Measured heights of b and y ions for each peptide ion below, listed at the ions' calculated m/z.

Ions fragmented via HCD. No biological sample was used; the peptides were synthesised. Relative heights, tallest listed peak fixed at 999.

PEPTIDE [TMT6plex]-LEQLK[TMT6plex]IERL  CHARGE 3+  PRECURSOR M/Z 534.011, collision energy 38
288.203 272 y2+
343.254 182 b1+
444.297 91 y5++
472.297 272 b2+
535.852 999 b5++
564.869 182 y7++
592.394 454 b6++
600.355 272 b3+
629.390 272 y8++
656.916 726 b7++
713.440 272 b4+

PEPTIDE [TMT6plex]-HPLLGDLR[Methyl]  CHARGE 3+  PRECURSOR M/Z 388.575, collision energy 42
184.118 90 b1++
189.135 270 y1+
232.645 30 b2++
302.219 709 y2+
367.229 999 b1+
417.246 10 y3+
464.282 30 b2+
474.267 50 y4+
577.366 20 b3+
587.351 60 y5+
700.435 20 y6+

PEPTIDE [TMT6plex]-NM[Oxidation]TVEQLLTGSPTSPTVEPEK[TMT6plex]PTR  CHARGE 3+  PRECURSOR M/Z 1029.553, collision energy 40
175.119 210 y1+
276.167 20 y2+
344.213 410 b1+
365.742 120 y4++
373.219 280 y3+
478.790 260 y6++
491.249 160 b2+
543.311 30 y7++
592.296 460 b3+
592.845 30 y8++
691.365 559 b4+
691.896 130 y10++
730.477 440 y4+
735.412 60 y11++
820.407 490 b5+
834.462 60 y13++
859.520 30 y5+
948.466 729 b6+
956.573 999 y6+
1061.550 250 b7+
1085.615 220 y7+
1174.634 50 b8+
1184.684 140 y8+
1285.731 100 y9+
1357.720 20 b21++
1382.784 370 y10+
1469.816 120 y11+
1570.864 80 y12+
1667.917 140 y13+
1811.970 20 y15+
1913.018 30 y16+

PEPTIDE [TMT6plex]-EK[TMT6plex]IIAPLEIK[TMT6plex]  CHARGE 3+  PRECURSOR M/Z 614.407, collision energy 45
358.739 779 b2++
359.213 190 b1+
376.276 869 y1+
415.281 999 b3++
471.823 759 b4++
489.360 519 y2+
506.834 40 y7++
507.342 460 b5++
555.868 80 b6++
612.410 100 b7++
618.402 460 y3+
676.931 40 b8++
716.471 430 b2+
731.486 260 y4+
828.539 559 y5+
829.555 539 b3+
899.576 200 y6+
942.639 230 b4+
1012.660 70 y7+
1013.676 180 b5+
1125.745 10 y8+
1223.813 20 b7+
1352.855 20 b8+

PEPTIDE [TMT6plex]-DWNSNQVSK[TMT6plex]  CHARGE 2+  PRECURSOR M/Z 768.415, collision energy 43
345.197 999 b1+
376.276 310 y1+
463.308 430 y2+
503.280 220 y7++
531.276 200 b2+
562.376 170 y3+
645.319 220 b3+
690.435 60 y4+
732.351 110 b4+
804.478 50 y5+
846.394 150 b5+
891.510 50 y6+
974.453 200 b6+
1073.521 50 b7+

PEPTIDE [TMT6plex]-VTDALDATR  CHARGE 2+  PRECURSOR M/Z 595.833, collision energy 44
175.119 769 y1+
276.167 100 y2+
329.239 260 b1+
347.204 999 y3+
430.286 110 b2+
462.231 70 y4+
545.313 759 b3+
575.315 40 y5+
616.350 579 b4+
646.352 450 y6+
729.434 130 b5+
761.379 50 y7+
844.461 440 b6+
862.427 130 y8+
915.498 30 b7+

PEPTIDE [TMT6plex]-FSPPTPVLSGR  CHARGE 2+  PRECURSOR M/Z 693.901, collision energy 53
175.119 460 y1+
232.140 140 y2+
319.172 130 y3+
377.239 609 b1+
432.257 110 y4+
464.271 999 b2+
531.325 80 y5+
561.323 60 b3+
628.378 160 y6+
658.376 40 b4+
729.425 20 y7+
759.424 100 b5+
826.478 40 y8+
923.531 40 y9+

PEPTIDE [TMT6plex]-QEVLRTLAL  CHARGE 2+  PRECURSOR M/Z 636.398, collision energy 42
132.102 160 y1+
203.139 210 y2+
287.190 10 y5++
316.223 10 y3+
358.229 400 b1+
428.266 340 b5++
457.787 50 y8++
478.790 120 b6++
487.271 799 b2+
535.332 140 b7++
570.851 110 b8++
573.372 110 y5+
586.340 999 b3+
686.456 90 y6+
699.424 450 b4+
785.524 200 y7+
914.567 190 y8+
956.573 40 b6+
1069.657 20 b7+

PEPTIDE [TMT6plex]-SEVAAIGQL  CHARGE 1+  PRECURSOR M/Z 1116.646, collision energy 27
317.202 20 b1+
430.266 10 y4+
446.245 130 b2+
545.313 260 b3+
572.340 10 y6+
616.350 430 b4+
687.387 789 b5+
800.472 999 b6+
857.493 250 b7+
985.552 350 b8+

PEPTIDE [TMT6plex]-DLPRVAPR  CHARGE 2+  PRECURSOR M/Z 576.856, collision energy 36
175.119 490 y1+
272.172 170 y2+
299.693 10 y5++
343.209 110 y3+
345.197 799 b1+
348.219 150 y6++
356.221 230 b4++
404.761 999 y7++
405.755 130 b5++
441.274 100 b6++
442.277 140 y4+
458.281 410 b2+
489.800 70 b7++

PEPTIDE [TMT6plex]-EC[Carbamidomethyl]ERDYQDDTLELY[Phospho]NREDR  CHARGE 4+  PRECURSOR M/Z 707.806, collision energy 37
175.119 829 y1+
290.146 529 y2+
345.170 180 y5++
359.213 100 b1+
402.697 70 b4++
419.188 120 y3+
460.211 400 b5++
519.243 110 b2+
523.227 500 y7++
587.748 80 y8++
605.772 110 b7++
648.286 210 b3+
663.285 599 b8++
694.814 370 y10++
720.799 999 b9++
752.327 140 y11++
771.322 559 b10++
809.841 160 y12++
827.864 240 b11++
885.369 310 b18+++
892.386 799 b12++
955.402 90 y14++

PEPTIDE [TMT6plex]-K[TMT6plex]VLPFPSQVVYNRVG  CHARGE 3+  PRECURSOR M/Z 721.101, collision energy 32
294.218 90 b1++
331.209 20 y3+
343.752 340 b2++
400.294 999 b3++
445.252 30 y4+
448.820 120 b4++
522.354 430 b5++
559.801 60 y10++
587.428 40 b1+
608.315 80 y5+
614.397 50 b7++
678.426 80 b8++
681.862 10 y12++
686.497 50 b2+
707.383 100 y6+
727.960 120 b9++
777.495 20 b10++
799.581 80 b3+
806.452 60 y7+
916.048 10 b12++
934.510 30 y8+
1021.543 50 y9+
1043.702 50 b5+
1118.595 160 y10+
1265.664 20 y11+
1362.716 70 y12+